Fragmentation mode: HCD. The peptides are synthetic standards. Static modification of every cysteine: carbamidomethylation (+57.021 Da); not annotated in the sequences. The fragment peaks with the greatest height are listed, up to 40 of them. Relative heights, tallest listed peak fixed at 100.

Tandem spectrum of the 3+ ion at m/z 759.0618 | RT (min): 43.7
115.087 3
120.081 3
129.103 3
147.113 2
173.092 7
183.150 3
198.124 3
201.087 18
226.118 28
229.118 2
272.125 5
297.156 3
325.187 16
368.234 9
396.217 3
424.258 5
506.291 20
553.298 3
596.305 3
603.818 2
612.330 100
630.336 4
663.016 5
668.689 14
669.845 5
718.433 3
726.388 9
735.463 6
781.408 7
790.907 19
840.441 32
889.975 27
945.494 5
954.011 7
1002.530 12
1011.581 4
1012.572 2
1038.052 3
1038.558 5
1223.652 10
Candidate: AEAPQVVEIDPDFEPLPRPR
Estimated probability: 99%
Mods: none | Molecular formula: C102H159N27O32 | Precursor error: -0.4 ppm
Ion assignments: 120.081 imm F, 173.092 a2, 198.124 internal-PQ-CO, 201.087 b2, 226.118 internal-PQ, 229.118 internal-VE, 272.125 b3, 297.156 internal-APQ, 325.187 internal-PQV, 368.234 y6^2+, 424.258 internal-PQVV, 506.291 y8^2+, 553.298 internal-PQVVE, 596.305 b6, 603.818 y10-NH3^2+, 612.330 y10^2+, 668.689 y17^3+, 669.845 y11^2+, 718.433 y6-NH3, 726.388 y12^2+, 735.463 y6, 790.907 y13^2+, 840.441 y14^2+, 889.975 y15^2+, 945.494 y16-NH3^2+, 954.011 y16^2+, 1002.530 y17^2+, 1011.581 y8, 1038.052 y18^2+, 1038.558 y18^2+ iso1, 1223.652 y10